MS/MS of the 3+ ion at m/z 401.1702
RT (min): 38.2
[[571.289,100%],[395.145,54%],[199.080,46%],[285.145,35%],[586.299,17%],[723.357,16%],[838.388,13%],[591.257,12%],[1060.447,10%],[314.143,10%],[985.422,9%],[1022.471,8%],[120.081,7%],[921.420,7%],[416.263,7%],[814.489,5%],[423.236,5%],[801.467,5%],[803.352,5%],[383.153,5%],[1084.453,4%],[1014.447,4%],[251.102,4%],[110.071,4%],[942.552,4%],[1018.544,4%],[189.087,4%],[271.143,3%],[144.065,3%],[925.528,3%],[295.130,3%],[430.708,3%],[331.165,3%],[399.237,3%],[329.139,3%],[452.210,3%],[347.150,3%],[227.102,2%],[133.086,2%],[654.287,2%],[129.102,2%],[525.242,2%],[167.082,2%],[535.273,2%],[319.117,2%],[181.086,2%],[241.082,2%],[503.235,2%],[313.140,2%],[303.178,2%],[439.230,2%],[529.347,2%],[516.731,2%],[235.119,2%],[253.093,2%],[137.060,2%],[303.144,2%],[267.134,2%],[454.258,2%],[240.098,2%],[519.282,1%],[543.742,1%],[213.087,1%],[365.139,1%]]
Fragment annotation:
| m/z | ion |
|---|---|
| 267.134 | y2 +TF |
| 423.236 | y3 +R |
| 586.299 | y4 +Y |
| 723.357 | y5 +H |
| 838.388 | y6 +D |
| 985.422 | y7 +M[Oxidation] |
| 543.742 | y8²⁺ +T |
| 921.420 | y7-CH4SO |
| 1022.471 | y8-CH4SO |
| 189.087 | a2 |
| 110.071 | imm. H |
| 120.081 | imm. F |
Top candidate: DTM[Oxidation]DHYRTF
Match confidence: very high
Modifications: oxidation on M3 | Elemental formula: C51H72N14O18S | Calculated monoisotopic mass: 1200.4870 Da | Precursor mass error: +1.5 ppm | Explained intensity: 19% | Bonds covered: 7 of 8 | Protein match: Acidic fibroblast growth factor intracellular-binding protein (FIBP, O43427) | Location: 55-63 | Protein's organism: Homo sapiens | Precursor neutral mass: 1200.489 Da

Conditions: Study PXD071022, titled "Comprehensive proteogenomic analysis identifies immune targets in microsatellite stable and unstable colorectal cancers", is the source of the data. The sample material stems from Homo sapiens. Sample conditions: material: primary tumor tissue (large intestine); clinical group: colorectal adenocarcinoma; extract: HLA class I peptides (W6/32 immunoprecipitation). No protease was used to prepare these peptides. Data acquired on Orbitrap Ascend.